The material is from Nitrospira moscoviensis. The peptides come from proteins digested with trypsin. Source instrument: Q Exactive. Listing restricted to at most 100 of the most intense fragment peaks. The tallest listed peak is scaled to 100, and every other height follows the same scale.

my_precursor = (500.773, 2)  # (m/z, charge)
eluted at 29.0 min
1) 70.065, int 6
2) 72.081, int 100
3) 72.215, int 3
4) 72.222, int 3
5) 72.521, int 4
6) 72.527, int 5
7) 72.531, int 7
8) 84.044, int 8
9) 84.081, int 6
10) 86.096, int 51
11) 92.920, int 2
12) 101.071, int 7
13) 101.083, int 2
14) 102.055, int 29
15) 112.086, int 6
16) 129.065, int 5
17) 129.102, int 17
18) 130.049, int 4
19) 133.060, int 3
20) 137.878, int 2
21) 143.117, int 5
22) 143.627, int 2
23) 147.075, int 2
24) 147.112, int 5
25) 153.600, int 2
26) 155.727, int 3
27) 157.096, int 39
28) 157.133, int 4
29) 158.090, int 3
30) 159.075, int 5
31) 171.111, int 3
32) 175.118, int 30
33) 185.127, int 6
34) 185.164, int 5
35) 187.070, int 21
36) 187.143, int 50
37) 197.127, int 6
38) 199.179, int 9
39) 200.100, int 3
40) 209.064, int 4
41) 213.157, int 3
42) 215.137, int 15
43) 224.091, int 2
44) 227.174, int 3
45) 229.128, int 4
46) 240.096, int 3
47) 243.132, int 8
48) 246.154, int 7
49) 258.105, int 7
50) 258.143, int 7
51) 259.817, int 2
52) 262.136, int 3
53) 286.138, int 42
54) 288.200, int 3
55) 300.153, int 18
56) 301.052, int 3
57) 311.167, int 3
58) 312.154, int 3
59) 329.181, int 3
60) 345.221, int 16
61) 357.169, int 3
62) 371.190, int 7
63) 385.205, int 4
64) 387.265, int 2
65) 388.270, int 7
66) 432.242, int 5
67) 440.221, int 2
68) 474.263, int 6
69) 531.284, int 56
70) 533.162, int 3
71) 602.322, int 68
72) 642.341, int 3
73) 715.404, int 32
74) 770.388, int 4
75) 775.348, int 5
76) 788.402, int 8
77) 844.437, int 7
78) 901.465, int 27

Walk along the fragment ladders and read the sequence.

With m/z 500.773 and charge 2+, the precursor has a neutral mass of 999.531 Da.

From a start of water plus a proton (19.018), the y ions read from the C-terminal end:
y1 175.118: +156.100 = R
y2 246.154: +71.036 = A
y3 345.221: +99.067 = V
y4 474.263: +129.042 = E
y5 531.284: +57.021 = G
y6 602.322: +71.038 = A
y7 715.404: +113.082 = L/I
y 901.465: +186.061 = a mass that would fit W, or A + D, or E + G
From the last y ion to the whole peptide (MH+): 99.07 = V

Here is the b series, read from the N-terminus and starting from a proton (1.007):
b 157.096: +156.089 = a mass that would fit R, or G + V
b 286.138: +129.042 = E

Given the precursor mass, the b ion at 157.096 and the y ion at 901.465 break bonds that are 57.01 apart: G

The matched sequence, VGELAGEVAR, has a theoretical mass of 999.535 Da. These steps cannot tell L from I.

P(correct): 99%
Peak assignments: {"y1": 175.118, "y2": 246.154, "y3": 345.221, "y4": 474.263, "y5": 531.284, "y6": 602.322, "y7": 715.404, "y9": 901.465, "b2": 157.096, "b3": 286.138, "y1-NH3": 158.090, "y2-NH3": 229.128, "a2": 129.102, "a3": 258.143, "internal AG-CO": 101.071, "internal AG": 129.065, "internal VA-CO": 143.117, "internal LA-CO": 157.133, "internal GE-CO": 159.075, "internal VA": 171.111, "internal LA": 185.127, "internal GE": 187.070, "internal EL-CO": 215.137, "internal AGE-H2O": 240.096, "internal EL": 243.132, "internal AGE": 258.105, "internal GEL": 300.153, "internal GELA": 371.190, "imm(V)": 72.081, "imm(E-H2O)": 84.044, "imm(L/I)": 86.096, "imm(E)": 102.055, "imm(R-NH3)": 112.086}